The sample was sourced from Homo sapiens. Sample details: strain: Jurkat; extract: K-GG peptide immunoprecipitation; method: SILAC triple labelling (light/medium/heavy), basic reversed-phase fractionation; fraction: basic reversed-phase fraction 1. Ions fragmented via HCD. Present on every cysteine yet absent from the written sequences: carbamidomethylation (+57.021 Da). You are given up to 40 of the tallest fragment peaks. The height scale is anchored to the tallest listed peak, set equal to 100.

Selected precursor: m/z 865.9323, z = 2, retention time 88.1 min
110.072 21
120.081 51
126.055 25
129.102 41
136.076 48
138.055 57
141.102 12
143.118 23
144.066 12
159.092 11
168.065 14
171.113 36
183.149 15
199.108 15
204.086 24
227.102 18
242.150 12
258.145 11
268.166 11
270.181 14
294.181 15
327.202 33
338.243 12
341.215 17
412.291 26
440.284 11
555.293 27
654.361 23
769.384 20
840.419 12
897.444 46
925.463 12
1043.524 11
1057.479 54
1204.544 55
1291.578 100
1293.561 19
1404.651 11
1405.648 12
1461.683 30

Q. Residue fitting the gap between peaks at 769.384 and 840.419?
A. The difference is 71.035, which corresponds to alanine (A), residue mass 71.037.

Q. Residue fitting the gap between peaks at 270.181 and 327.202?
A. Here the gap is 57.021, a match for glycine (G) with its residue mass of 57.021.

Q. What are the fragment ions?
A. 294.181 is y2 | 555.293 is y5 | 654.361 is y6 | 769.384 is y7 | 840.419 is y8 | 897.444 is y9 | 1057.479 is y10 | 1204.544 is y11 | 1291.578 is y12 | 1404.651 is y13 | 1461.683 is y14 | 171.113 is b2 | 270.181 is b3 | 327.202 is b4 | 440.284 is b5 | 129.102 is y1-18 | 143.118 is a2 | 412.291 is a5 | 258.145 is int GLS | 120.081 is F immonium | 1405.648 is y13 isotope

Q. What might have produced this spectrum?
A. GLVGLSFCGADVGGFFK
How sure: 99%

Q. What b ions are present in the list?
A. b2, b3, b4 and b5.

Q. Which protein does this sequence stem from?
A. Neutral alpha-glucosidase AB (GANAB, Q14697), residues 637 to 653.